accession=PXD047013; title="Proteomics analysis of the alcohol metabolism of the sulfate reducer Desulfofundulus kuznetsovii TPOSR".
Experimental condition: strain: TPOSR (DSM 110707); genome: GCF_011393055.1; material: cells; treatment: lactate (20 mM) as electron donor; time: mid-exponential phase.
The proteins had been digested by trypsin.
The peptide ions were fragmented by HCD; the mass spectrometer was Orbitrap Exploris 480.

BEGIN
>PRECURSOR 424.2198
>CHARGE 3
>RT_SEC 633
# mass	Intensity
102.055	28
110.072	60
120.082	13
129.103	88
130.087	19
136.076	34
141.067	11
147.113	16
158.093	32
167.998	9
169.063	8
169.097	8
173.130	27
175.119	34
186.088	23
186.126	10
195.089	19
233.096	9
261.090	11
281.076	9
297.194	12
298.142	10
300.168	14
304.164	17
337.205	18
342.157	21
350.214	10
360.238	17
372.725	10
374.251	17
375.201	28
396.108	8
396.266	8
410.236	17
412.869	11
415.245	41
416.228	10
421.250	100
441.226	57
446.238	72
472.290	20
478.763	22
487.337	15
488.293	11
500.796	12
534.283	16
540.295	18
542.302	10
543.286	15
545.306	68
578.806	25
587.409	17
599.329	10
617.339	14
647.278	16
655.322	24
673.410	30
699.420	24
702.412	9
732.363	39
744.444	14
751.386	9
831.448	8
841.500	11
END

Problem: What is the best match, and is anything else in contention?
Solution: NAEDPAKVAAER
Assignment confidence: firm
Close rivals: none

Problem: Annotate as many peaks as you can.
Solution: 102.055: imm E, 158.093: a2+, 169.063: b2-NH3+, 175.119: y1+, 186.088: b2+, 297.194: internal PAK, 304.164: y2+, 337.205: y6++, 372.725: y7++, 375.201: y3+, 396.266: internal PAKV, 421.250: y8++, 446.238: y4+, 478.763: y9++, 534.283: y10-H2O++, 543.286: y10++, 545.306: y5+, 578.806: y11++, 673.410: y6+, 744.444: y7+, 841.500: y8+

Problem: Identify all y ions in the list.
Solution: y1, y2, y3, y4, y5, y6, y7, y8, y9, y10 and y11.

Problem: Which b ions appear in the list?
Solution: b2.

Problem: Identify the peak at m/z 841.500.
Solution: The annotation at m/z 841.500 is y8+, which stands for the last 8 residues (PAKVAAER), charge 1+.